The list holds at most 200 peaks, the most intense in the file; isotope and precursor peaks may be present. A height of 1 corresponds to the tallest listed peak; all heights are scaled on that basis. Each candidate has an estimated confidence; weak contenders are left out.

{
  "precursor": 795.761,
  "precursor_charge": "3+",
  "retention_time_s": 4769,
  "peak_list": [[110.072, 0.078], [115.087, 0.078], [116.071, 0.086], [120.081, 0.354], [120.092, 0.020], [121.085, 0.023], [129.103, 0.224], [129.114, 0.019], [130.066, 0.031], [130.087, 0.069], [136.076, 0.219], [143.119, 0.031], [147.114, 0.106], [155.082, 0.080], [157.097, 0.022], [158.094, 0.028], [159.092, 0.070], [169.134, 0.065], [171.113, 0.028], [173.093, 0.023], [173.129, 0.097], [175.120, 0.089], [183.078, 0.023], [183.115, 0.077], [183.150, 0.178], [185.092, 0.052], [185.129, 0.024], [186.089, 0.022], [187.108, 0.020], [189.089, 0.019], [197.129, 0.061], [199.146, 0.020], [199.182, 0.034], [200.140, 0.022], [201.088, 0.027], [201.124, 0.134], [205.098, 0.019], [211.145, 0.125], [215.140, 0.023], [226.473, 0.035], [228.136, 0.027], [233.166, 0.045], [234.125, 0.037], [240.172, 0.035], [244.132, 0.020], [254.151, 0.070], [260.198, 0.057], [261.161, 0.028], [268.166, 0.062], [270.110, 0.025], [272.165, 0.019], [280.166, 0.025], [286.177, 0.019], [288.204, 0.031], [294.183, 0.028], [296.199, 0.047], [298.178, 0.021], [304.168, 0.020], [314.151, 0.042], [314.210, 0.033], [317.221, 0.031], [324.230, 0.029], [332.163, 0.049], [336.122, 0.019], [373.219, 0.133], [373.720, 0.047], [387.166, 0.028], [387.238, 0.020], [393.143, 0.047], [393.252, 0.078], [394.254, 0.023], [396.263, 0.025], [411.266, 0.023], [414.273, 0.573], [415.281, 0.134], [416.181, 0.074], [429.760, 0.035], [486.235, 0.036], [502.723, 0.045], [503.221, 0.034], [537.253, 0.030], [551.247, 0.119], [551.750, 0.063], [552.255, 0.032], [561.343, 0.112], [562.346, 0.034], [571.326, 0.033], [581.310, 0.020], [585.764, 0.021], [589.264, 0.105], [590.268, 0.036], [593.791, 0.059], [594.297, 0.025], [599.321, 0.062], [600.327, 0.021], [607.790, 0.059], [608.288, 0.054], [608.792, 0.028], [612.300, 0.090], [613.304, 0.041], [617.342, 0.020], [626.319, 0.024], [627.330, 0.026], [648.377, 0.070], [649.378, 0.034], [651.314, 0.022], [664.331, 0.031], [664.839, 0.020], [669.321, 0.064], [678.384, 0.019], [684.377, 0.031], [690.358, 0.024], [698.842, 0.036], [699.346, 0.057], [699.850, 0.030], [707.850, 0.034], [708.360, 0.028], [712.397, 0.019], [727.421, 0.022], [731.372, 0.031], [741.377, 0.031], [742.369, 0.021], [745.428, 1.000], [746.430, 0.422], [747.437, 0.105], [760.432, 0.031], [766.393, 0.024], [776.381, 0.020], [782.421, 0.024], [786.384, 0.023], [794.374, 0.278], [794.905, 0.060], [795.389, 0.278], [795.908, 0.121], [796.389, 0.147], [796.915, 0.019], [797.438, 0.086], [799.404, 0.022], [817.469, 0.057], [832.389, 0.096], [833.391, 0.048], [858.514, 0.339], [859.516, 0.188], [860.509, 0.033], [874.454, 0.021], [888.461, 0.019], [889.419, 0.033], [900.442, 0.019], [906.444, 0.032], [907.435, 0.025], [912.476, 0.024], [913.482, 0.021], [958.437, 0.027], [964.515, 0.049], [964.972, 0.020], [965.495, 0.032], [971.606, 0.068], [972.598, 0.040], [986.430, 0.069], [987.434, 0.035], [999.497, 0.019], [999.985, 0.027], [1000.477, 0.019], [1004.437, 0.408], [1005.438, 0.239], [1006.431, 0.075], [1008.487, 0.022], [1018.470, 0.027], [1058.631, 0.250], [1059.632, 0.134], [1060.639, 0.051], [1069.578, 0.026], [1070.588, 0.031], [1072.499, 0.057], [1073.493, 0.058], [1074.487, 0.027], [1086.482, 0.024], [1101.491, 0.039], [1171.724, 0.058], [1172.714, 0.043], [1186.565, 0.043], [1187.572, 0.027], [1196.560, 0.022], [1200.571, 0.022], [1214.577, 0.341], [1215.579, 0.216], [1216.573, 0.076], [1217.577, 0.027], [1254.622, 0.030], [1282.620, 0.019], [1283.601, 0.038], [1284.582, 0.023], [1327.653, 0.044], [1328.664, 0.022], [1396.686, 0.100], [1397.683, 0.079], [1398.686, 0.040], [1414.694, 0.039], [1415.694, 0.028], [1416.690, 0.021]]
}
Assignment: KDGDPVGYGDPLISILPSFPGIK [0.99]
Molecular formula: C111H173N25O33
Explained intensity: 71%
Precursor neutral mass: 2384.261 Da
Peaks accounted for: 147.114 y1; 260.198 y2; 317.221 y3; 414.273 y4; 561.343 y5; 648.377 y6; 745.428 y7; 373.219 y7++; 858.514 y8; 429.760 y8++; 971.606 y9; 1058.631 y10; 1171.724 y11; 244.132 b2; 416.181 b4; 612.300 b6; 669.321 b7; 832.389 b8; 889.419 b9; 1004.437 b10; 502.723 b10++; 1101.491 b11; 551.247 b11++; 1214.577 b12; 607.790 b12++; 1327.653 b13; 664.331 b13++; 1414.694 b14; 707.850 b14++; 129.103 y1-H2O; 130.087 y1-NH3; 396.263 y4-H2O; 727.421 y7-H2O; 651.314 b7-H2O; 986.430 b10-H2O; 1196.560 b12-H2O; 1396.686 b14-H2O; 698.842 b14-H2O++; 1073.493 a11; 143.119 int. GI-CO; 155.082 int. PG; 157.097 int. VG; 169.134 int. PV-CO; 171.113 int. GI; 173.129 int. IS-CO; 183.115 int. IS-H2O; 183.150 int. PL-CO; 185.092 int. PS; 197.129 int. PV; 201.124 int. IS; 211.145 int. PL; 254.151 int. PVG; 268.166 int. PGI; 270.110 int. GDP; 280.166 int. LPS-H2O; 296.199 int. LIS-H2O; 298.178 int. LPS; 314.151 int. PSF-H2O; 314.210 int. LIS; 324.230 int. PLI; 332.163 int. PSF; 336.122 int. YGD; 393.143 int. GYGD; 486.235 int. PSFPG; 589.264 int. PVGYGD; 599.321 int. PSFPGI; 120.081 imm F; 136.076 imm Y; 121.085 imm F 13C; 373.720 y7++ 13C; 415.281 y4 13C; 503.221 b10++ 13C; 551.750 b11++ 13C; 552.255 b11++ 13C2; 562.346 y5 13C; 590.268 int. PVGYGD 13C; 600.327 int. PSFPGI 13C; 608.288 b12++ 13C; 608.792 b12++ 13C2; 613.304 b6 13C; 649.378 y6 13C; 664.839 b13++ 13C; 699.346 b14-H2O++ 13C; 699.850 b14-H2O++ 13C2; 746.430 y7 13C; 747.437 y7 13C2; 833.391 b8 13C; 859.516 y8 13C; 987.434 b10-H2O 13C; 1005.438 b10 13C; 1059.632 y10 13C; 1060.639 y10 13C2; 1074.487 a11 13C; 1215.579 b12 13C; 1216.573 b12 13C2; 1217.577 b12 13C3; 1328.664 b13 13C; 1397.683 b14-H2O 13C; 1398.686 b14-H2O 13C2; 1415.694 b14 13C; 1416.690 b14 13C2

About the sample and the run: Proteins were proteolysed with trypsin. Which fragmentation method? HCD.